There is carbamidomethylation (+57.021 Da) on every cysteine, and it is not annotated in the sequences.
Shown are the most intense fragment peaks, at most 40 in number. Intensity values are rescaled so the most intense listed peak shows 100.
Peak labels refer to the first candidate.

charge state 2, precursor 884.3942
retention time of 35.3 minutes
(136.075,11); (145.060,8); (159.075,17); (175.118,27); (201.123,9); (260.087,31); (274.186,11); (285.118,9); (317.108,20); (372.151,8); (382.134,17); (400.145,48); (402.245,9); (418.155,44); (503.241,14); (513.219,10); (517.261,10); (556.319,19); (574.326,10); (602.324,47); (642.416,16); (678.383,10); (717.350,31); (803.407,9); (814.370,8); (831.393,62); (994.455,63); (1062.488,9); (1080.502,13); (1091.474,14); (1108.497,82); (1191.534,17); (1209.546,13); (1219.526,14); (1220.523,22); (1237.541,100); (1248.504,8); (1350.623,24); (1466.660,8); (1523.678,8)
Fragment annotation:
y1 +R	175.12
y2 +V	274.19
y3 +Q	402.25
y5 +AT(fo)	602.32
y6 +D	717.35
y7 +N	831.39
y8 +Y	994.46
y9 +N	1108.50
y10 +E	1237.54
y11 +I	1350.62
b2 +TG	159.08
b5 +SGD	418.16
y7-17	814.37
y9-17	1091.47
y10-18	1219.53
y10-17	1220.52
b4-18	285.12
b5-18	400.15
GS internal	145.06
SGD internal	260.09
GSGD internal	317.11
imm(Y)	136.08
What it could be:
* TGSGDIENYNDAT(fo)QVR 85%
PTMs: formylation on T13
Molecular formula: C71H110N22O31
Calculated monoisotopic mass: 1766.7707 Da
Mass error: +1.8 ppm
Neutral mass: 1766.774 Da
Order not fixed by the main ion series: T1-G2, S3-D5, A12-T13

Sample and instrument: Organism of origin: Homo sapiens. Saliva from people presenting with symptoms suggestive of tuberculosis was profiled by label-free shotgun proteomics to find candidate diagnostic protein biomarkers. Eleven confirmed TB cases were age-matched with eleven patients with other respiratory diseases, and pooled TB and non-TB samples were also run. Conditions of this sample: material: saliva. The digesting enzyme was trypsin. Tandem mass spectra were obtained on Q Exactive by means of HCD fragmentation.